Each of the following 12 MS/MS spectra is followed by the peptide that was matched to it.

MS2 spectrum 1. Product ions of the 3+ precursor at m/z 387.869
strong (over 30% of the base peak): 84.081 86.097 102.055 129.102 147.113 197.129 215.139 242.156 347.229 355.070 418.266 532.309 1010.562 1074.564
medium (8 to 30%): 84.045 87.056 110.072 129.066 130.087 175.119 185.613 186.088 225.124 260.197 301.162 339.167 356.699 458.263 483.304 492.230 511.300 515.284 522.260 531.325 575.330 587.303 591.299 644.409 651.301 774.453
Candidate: SGRPLEDM(ox)LK
Assignment confidence: almost certain
Modified residues: oxidation on M8 | Chemical formula: C48H84N14O17S | Monoisotopic mass: 1160.5860 Da | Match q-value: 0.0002 | Precursor neutral mass: 1160.585 Da | Order taken from the database: G2-R3, P4-L5, D7-M8
Identified fragments: 147.11 (y1), 260.20 (y2), 522.26 (y4), 651.30 (y5), 1074.56 (y9), 301.16 (b3), 511.30 (b5), 129.10 (y1-H2O), 130.09 (y1-NH3), 458.26 (y4-CH4SO), 587.30 (y5-CH4SO), 1010.56 (y9-CH4SO), 483.30 (a5), 84.05 (immonium E-H2O), 84.08 (immonium K-NH3), 86.10 (immonium L/I), 102.06 (immonium E)

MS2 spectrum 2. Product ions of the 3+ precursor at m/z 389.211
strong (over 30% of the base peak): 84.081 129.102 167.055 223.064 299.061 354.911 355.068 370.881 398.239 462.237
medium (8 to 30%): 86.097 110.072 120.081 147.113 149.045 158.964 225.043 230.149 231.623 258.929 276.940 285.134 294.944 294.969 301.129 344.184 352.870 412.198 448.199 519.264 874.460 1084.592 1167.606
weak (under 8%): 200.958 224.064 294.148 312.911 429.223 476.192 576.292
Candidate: KYHFKPAM(ox)K
Assignment confidence: almost certain
Modified residues: oxidation on M8 | Chemical formula: C55H84N14O12S | Monoisotopic mass: 1164.6114 Da | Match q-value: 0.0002 | Precursor neutral mass: 1164.611 Da | Order taken from the database: P6-A7
Identified fragments: 147.11 (y1), 294.15 (y2), 462.24 (y4), 231.62 (y4++), 874.46 (y7), 519.26 (y8++), 429.22 (b3), 576.29 (b4), 129.10 (y1-H2O), 230.15 (y2-CH4SO), 398.24 (y4-CH4SO), 412.20 (b3-NH3), 344.18 (b5-NH3++), 84.08 (immonium K-NH3), 110.07 (immonium H), 120.08 (immonium F)

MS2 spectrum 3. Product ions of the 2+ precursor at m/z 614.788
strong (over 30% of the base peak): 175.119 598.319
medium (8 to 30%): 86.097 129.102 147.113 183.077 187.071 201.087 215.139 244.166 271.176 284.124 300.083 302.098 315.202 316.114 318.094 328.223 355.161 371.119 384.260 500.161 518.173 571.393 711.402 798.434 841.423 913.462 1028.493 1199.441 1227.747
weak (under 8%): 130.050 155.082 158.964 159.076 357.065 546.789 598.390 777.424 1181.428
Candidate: (ac)-SADDSLPADAPK
Assignment confidence: almost certain
Modified residues: acetylation on the N-terminus | Chemical formula: C51H81N13O22 | Monoisotopic mass: 1227.5619 Da | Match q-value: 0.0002 | Precursor neutral mass: 1227.561 Da | Order taken from the database: P7-D9
Identified fragments: 147.11 (y1), 244.17 (y2), 315.20 (y3), 598.32 (y6), 711.40 (y7), 798.43 (y8), 913.46 (y9), 1028.49 (y10), 130.05 (b1), 201.09 (b2), 316.11 (b3), 518.17 (b5), 129.10 (y1-H2O), 183.08 (b2-H2O), 500.16 (b5-H2O), 159.08 (internal-AD-CO), 187.07 (internal-AD), 284.12 (internal-PAD), 300.08 (internal-DDS-H2O), 302.10 (internal-ADD), 318.09 (internal-DDS), 355.16 (internal-PADA), 86.10 (immonium L/I)

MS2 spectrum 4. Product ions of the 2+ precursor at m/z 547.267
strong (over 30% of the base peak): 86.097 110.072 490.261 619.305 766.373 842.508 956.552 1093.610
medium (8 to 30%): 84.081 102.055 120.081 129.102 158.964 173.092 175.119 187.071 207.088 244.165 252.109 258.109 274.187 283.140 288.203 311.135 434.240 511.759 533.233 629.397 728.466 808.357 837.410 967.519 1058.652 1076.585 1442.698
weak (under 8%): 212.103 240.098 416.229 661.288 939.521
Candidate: TAIFQGGEDR
Assignment confidence: highly likely
Modified residues: none | Chemical formula: C46H72N14O17 | Monoisotopic mass: 1092.5200 Da | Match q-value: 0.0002 | Precursor neutral mass: 1092.519 Da | Order taken from the database: T1-A2, G6-D9
Identified fragments: 175.12 (y1), 533.23 (y5), 661.29 (y6), 808.36 (y7), 173.09 (b2), 86.10 (immonium L/I), 102.06 (immonium E), 120.08 (immonium F)

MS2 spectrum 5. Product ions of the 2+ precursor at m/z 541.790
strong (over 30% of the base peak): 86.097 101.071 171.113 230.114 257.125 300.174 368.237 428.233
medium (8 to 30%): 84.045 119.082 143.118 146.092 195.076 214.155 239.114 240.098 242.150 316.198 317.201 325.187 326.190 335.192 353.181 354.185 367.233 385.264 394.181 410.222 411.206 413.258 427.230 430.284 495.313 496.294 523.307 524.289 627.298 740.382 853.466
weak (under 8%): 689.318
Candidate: TQLLYETSK
Assignment confidence: almost certain
Modified residues: none | Chemical formula: C48H79N11O17 | Monoisotopic mass: 1081.5655 Da | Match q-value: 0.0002 | Precursor neutral mass: 1081.565 Da | Order taken from the database: T1-Q2, Y5-E6, T7-K9
Identified fragments: 335.19 (y3), 627.30 (y5), 740.38 (y6), 853.47 (y7), 230.11 (b2), 325.19 (b3-H2O), 84.05 (immonium E-H2O), 86.10 (immonium L/I), 101.07 (immonium Q)

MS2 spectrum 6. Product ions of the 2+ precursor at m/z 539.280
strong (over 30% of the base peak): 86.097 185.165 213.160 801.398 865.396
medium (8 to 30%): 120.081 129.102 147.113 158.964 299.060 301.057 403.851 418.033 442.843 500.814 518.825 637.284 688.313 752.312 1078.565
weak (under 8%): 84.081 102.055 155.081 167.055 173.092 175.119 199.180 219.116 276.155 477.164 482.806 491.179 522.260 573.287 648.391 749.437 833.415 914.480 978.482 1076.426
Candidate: VIIDDM(ox)VEK
Assignment confidence: almost certain
Modified residues: oxidation on M6 | Chemical formula: C46H80N10O17S | Monoisotopic mass: 1076.5424 Da | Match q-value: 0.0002 | Precursor neutral mass: 1076.545 Da | Order taken from the database: M6-V7
Identified fragments: 147.11 (y1), 276.16 (y2), 522.26 (y4), 637.28 (y5), 752.31 (y6), 865.40 (y7), 978.48 (y8), 213.16 (b2), 129.10 (y1-H2O), 573.29 (y5-CH4SO), 688.31 (y6-CH4SO), 801.40 (y7-CH4SO), 914.48 (y8-CH4SO), 185.17 (a2), 477.16 (internal-DDM(ox)V), 491.18 (internal-IDDM(ox)), 84.08 (immonium K-NH3), 86.10 (immonium L/I), 102.06 (immonium E)

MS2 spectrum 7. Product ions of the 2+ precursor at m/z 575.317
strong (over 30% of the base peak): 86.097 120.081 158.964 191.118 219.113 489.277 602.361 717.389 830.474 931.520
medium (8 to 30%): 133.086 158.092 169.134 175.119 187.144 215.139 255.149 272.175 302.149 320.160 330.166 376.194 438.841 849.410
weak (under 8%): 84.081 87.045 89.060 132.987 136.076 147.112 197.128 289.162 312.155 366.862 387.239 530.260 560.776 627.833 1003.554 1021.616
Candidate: FATLDILSGGR
Assignment confidence: almost certain
Modified residues: none | Chemical formula: C51H84N14O16 | Monoisotopic mass: 1148.6190 Da | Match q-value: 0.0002 | Precursor neutral mass: 1148.619 Da | Order taken from the database: F1-A2
Identified fragments: 175.12 (y1), 289.16 (y3), 376.19 (y4), 489.28 (y5), 602.36 (y6), 717.39 (y7), 830.47 (y8), 931.52 (y9), 219.11 (b2), 320.16 (b3), 158.09 (y1-NH3), 302.15 (b3-H2O), 530.26 (b5-H2O), 191.12 (a2), 187.14 (internal-TL-CO), 197.13 (internal-TL-H2O), 215.14 (internal-TL), 312.16 (internal-TLD-H2O), 330.17 (internal-TLD), 86.10 (immonium L/I), 120.08 (immonium F)

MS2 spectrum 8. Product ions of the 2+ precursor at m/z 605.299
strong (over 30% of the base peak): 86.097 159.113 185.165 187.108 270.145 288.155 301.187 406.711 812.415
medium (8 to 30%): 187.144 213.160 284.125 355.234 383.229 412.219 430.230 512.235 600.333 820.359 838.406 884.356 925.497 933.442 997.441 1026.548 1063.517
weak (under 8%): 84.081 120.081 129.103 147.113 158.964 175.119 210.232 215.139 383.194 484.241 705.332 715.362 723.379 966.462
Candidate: VIIDDNAM(ox)FR
Assignment confidence: highly likely
Modified residues: oxidation on M8 | Chemical formula: C52H84N14O17S | Monoisotopic mass: 1208.5860 Da | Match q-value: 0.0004 | Precursor neutral mass: 1208.583 Da | Order taken from the database: V1-I2, D4-F9
Identified fragments: 175.12 (y1), 884.36 (y7), 997.44 (y8), 213.16 (b2), 705.33 (y6-CH4SO), 820.36 (y7-CH4SO), 933.44 (y8-CH4SO), 723.38 (b7-H2O), 185.17 (a2), 86.10 (immonium L/I), 120.08 (immonium F)

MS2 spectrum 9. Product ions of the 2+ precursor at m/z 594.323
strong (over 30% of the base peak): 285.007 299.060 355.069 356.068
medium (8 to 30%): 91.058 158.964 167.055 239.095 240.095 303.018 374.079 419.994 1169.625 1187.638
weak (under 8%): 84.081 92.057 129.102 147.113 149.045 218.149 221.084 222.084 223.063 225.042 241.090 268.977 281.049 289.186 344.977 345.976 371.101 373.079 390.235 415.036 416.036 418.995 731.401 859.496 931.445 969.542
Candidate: EAQKNNLTAAK
Assignment confidence: highly likely
Modified residues: none | Chemical formula: C49H86N16O18 | Monoisotopic mass: 1186.6306 Da | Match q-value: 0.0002 | Precursor neutral mass: 1186.631 Da | Order taken from the database: E1-Q3, N5-L7
Identified fragments: 147.11 (y1), 218.15 (y2), 289.19 (y3), 390.24 (y4), 731.40 (y7), 859.50 (y8), 129.10 (y1-H2O), 969.54 (y9-H2O), 1187.64 (precursor), 84.08 (immonium K-NH3)

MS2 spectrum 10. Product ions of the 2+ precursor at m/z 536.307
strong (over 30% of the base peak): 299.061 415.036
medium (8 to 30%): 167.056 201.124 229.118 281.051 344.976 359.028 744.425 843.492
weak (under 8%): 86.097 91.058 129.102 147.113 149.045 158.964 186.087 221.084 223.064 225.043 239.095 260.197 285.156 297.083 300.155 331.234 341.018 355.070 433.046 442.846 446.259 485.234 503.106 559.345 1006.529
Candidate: DLVGQIDAIK
Assignment confidence: almost certain
Modified residues: none | Chemical formula: C47H82N12O16 | Monoisotopic mass: 1070.5972 Da | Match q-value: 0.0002 | Precursor neutral mass: 1070.599 Da | Order taken from the database: D1-L2, G4-Q5
Identified fragments: 147.11 (y1), 260.20 (y2), 331.23 (y3), 446.26 (y4), 559.35 (y5), 744.43 (y7), 843.49 (y8), 229.12 (b2), 129.10 (y1-H2O), 201.12 (a2), 285.16 (internal-VGQ), 300.16 (internal-IDA), 86.10 (immonium L/I)

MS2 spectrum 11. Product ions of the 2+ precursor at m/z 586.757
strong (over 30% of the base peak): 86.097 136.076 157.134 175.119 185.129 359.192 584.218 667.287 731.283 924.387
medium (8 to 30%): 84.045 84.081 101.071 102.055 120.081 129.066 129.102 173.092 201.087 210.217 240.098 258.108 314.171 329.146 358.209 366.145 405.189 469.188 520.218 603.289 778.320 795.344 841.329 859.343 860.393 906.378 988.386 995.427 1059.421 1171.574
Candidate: LAEQFDM(ox)M(ox)R
Assignment confidence: almost certain
Modified residues: oxidation on M7 and oxidation on M8 | Chemical formula: C48H77N13O17S2 | Monoisotopic mass: 1171.5002 Da | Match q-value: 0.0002 | Precursor neutral mass: 1171.499 Da | Order taken from the database: none
Identified fragments: 175.12 (y1), 469.19 (y3), 584.22 (y4), 731.28 (y5), 366.15 (y5++), 859.34 (y6), 988.39 (y7), 1059.42 (y8), 185.13 (b2), 314.17 (b3), 405.19 (y3-CH4SO), 520.22 (y4-CH4SO), 667.29 (y5-CH4SO), 795.34 (y6-CH4SO), 841.33 (y6-H2O), 924.39 (y7-CH4SO), 995.43 (y8-CH4SO), 157.13 (a2), 173.09 (internal-AE-CO), 201.09 (internal-AE), 240.10 (internal-EQ-H2O), 258.11 (internal-EQ), 329.15 (internal-AEQ), 84.05 (immonium E-H2O), 86.10 (immonium L/I), 101.07 (immonium Q), 102.06 (immonium E), 120.08 (immonium F)

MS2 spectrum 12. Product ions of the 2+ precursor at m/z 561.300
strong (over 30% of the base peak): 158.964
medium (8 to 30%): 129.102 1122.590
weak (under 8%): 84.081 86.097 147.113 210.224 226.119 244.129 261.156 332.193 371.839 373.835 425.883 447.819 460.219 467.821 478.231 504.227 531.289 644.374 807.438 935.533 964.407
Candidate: ADKYIAQANK
Assignment confidence: highly likely
Modified residues: none | Chemical formula: C49H80N14O16 | Monoisotopic mass: 1120.5877 Da | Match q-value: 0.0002 | Precursor neutral mass: 1120.585 Da | Order taken from the database: A1-D2, A6-Q7
Identified fragments: 147.11 (y1), 261.16 (y2), 332.19 (y3), 531.29 (y5), 644.37 (y6), 807.44 (y7), 935.53 (y8), 478.23 (b4), 129.10 (y1-H2O), 244.13 (y2-NH3), 460.22 (b4-H2O), 84.08 (immonium K-NH3), 86.10 (immonium L/I)

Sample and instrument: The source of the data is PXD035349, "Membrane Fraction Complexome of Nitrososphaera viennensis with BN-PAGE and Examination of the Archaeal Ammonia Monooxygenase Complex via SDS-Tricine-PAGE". The material is from Nitrososphaera viennensis EN76. Proteolysis: trypsin. Analysis was carried out on Q Exactive HF. Multiply charged fragments may be listed at their singly charged m/z, since the data were charge-deconvoluted.